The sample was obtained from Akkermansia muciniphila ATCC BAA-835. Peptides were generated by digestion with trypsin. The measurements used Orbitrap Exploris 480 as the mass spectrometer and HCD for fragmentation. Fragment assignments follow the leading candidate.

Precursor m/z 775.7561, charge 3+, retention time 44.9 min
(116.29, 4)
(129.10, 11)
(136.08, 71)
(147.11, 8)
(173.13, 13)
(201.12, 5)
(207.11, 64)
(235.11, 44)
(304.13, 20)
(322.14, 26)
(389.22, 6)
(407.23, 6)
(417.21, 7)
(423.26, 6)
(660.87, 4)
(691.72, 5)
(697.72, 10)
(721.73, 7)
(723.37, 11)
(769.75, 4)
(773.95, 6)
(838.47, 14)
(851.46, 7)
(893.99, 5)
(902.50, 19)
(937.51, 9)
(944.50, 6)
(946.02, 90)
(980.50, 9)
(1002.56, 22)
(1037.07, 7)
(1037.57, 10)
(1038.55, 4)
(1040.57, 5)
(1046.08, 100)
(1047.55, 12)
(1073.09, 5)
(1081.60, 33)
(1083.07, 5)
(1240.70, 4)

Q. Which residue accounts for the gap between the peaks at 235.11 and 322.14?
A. Taking the difference yields 87.03, in agreement with serine (S), residue mass 87.03.

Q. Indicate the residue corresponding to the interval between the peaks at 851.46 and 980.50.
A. Observed difference: 129.04. Matching residue: glutamate (E). Residue mass: 129.04.

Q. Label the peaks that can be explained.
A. 147.11 is y1 | 423.26 is y3 | 723.37 is y6 | 851.46 is y7 | 980.50 is y8 | 660.87 is y11^2 | 773.95 is y13^2 | 838.47 is y14^2 | 902.50 is y15^2 | 946.02 is y16^2 | 1002.56 is y17^2 | 1046.08 is y18^2 | 697.72 is y18^3 | 1081.60 is y19^2 | 235.11 is b2 | 322.14 is b3 | 129.10 is y1-H2O | 893.99 is y15-NH3^2 | 937.51 is y16-NH3^2 | 1037.07 is y18-H2O^2 | 1037.57 is y18-NH3^2 | 1073.09 is y19-NH3^2 | 304.13 is b3-H2O | 417.21 is b4-H2O | 207.11 is a2 | 769.75 is precursor-H2O^3 | 173.13 is internal SI-CO | 201.12 is internal SI | 136.08 is immonium Y

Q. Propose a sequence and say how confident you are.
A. YASISQEILRAIEKGNEYLK, confident